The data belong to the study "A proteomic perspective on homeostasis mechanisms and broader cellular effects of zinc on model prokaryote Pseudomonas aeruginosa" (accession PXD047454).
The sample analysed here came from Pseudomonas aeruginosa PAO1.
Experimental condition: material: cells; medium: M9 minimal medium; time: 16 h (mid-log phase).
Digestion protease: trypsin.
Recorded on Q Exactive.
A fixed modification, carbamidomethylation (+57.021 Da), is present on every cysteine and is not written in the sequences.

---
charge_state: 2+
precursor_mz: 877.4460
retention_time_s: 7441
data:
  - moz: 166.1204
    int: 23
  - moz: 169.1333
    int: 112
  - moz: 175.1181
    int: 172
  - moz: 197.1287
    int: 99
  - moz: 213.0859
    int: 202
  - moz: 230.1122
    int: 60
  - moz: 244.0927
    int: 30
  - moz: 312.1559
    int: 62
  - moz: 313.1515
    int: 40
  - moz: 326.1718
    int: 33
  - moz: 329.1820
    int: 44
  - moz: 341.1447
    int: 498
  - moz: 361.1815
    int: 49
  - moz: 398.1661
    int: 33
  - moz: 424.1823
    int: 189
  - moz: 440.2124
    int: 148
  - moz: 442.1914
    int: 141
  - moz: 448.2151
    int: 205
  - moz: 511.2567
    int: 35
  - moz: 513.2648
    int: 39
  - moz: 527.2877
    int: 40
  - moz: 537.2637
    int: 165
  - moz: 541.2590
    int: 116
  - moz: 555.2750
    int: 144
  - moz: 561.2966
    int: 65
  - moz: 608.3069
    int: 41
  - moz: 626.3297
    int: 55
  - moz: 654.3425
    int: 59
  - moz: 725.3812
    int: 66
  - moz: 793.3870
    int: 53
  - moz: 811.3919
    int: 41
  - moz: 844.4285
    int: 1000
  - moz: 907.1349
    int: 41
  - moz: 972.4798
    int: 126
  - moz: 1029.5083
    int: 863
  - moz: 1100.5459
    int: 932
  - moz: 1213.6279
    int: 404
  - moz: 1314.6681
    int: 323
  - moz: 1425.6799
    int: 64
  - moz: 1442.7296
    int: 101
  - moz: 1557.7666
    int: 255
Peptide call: VPDQTLAGQPWLSGER
Chance of being right: 0.99
Chemical formula: C77H120N22O25
Theoretical neutral mass: 1752.8795 Da
Intensity explained: 87%
Protein: Glutathione S-transferase GstB (PA2813, Q9I030)
Protein positions: 141-156
Organism: Pseudomonas aeruginosa
Neutral mass: 1752.877 Da
Peak assignments:
  169.1333 a2
  175.1181 y1
  197.1287 b2
  213.0859 int. PD
  230.1122 int. QT
  244.0927 int. DQ
  312.1559 b3
  341.1447 int. PDQ
  361.1815 y3
  440.2124 b4
  442.1914 int. PDQT
  448.2151 y4
  513.2648 a5
  541.2590 b5
  555.2750 int. PDQTL
  561.2966 y5
  654.3425 b6
  725.3812 b7
  844.4285 y7
  972.4798 y8
  1029.5083 y9
  1100.5459 y10
  1213.6279 y11
  1314.6681 y12
  1442.7296 y13
  1557.7666 y14